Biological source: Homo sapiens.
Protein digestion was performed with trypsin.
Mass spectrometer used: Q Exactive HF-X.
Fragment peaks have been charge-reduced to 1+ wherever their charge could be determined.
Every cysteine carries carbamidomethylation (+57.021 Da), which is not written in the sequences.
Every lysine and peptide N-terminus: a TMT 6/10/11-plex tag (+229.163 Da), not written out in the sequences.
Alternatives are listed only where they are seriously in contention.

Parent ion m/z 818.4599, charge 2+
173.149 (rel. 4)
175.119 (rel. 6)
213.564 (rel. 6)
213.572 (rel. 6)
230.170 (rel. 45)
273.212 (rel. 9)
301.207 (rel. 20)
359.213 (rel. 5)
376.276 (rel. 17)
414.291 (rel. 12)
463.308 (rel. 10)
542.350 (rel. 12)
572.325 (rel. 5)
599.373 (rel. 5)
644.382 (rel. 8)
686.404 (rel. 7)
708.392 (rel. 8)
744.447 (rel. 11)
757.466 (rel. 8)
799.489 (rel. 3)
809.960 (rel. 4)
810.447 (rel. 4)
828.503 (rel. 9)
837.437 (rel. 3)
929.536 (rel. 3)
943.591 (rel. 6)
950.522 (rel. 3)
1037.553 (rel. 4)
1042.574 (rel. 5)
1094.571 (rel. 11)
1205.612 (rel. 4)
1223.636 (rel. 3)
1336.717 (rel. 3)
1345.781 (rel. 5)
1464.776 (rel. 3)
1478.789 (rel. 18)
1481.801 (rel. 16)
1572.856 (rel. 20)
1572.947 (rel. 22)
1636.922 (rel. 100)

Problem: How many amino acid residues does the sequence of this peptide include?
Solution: 11 amino acid residues.

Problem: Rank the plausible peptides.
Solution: ALQGSLENMSK, almost certain, 99%

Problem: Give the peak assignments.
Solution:
whole tag	230.17
a1	273.21
b1	301.21
y1	376.28
b2	414.29
y2	463.31
b3	542.35
b4	599.37
b5	686.40
y4	708.39
b6	799.49
y5	837.44
y6	950.52
y7	1037.55
b8	1042.57
y8	1094.57
y9-NH3	1205.61

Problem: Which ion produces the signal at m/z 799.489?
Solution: The peak at m/z 799.489 is b6: the first 6 residues (ALQGSL), charge 1+.

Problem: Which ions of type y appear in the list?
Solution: y1, y2, y4, y5, y6, y7 and y8.